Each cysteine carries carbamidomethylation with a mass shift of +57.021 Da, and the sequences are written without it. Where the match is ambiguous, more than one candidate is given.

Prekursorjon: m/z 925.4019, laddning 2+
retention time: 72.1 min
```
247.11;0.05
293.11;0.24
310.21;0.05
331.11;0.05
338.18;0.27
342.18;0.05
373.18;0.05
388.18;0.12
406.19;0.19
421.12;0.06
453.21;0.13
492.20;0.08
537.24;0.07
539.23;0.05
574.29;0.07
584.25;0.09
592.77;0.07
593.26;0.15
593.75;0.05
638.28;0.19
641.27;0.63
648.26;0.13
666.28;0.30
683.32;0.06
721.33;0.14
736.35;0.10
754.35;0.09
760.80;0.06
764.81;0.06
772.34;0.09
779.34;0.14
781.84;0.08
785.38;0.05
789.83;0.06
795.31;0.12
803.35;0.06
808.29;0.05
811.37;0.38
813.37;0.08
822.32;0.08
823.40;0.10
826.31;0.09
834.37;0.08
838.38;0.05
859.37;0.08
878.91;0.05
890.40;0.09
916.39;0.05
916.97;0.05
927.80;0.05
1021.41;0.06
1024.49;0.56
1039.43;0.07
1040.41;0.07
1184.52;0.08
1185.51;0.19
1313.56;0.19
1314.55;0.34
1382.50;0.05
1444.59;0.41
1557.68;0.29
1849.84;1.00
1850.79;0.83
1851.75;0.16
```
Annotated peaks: b2 (293.11); y2 (338.18); b3-H2O (388.18); b3 (406.19); int. MEC (421.12); y3 (453.21); b4 (537.24); y4 (584.25); a5 (638.28); y5 (641.27); b5-H2O (648.26); b5 (666.28); y6-H2O (736.35); y6 (754.35); y13++ (779.34); b6-H2O (808.29); y7 (811.37); b6 (826.31); p-H2O++ (916.39); b8-H2O (1021.41); y9 (1024.49); b8 (1039.43); y10 (1184.52); y11 (1313.56); y12 (1444.59); y13 (1557.68)
Possible sequences:
  EYLMECVNGIGMDYR (0.99)
PTMs: only the fixed ones | Formula: C78H120N20O26S3 | Precursor mass error: +2.6 ppm | Intensity explained: 51% | Measured neutral mass: 1848.789 Da

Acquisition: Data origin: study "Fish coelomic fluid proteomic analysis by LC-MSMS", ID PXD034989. Peptides were produced with trypsin as the protease. For these measurements the instrument was timsTOF Pro.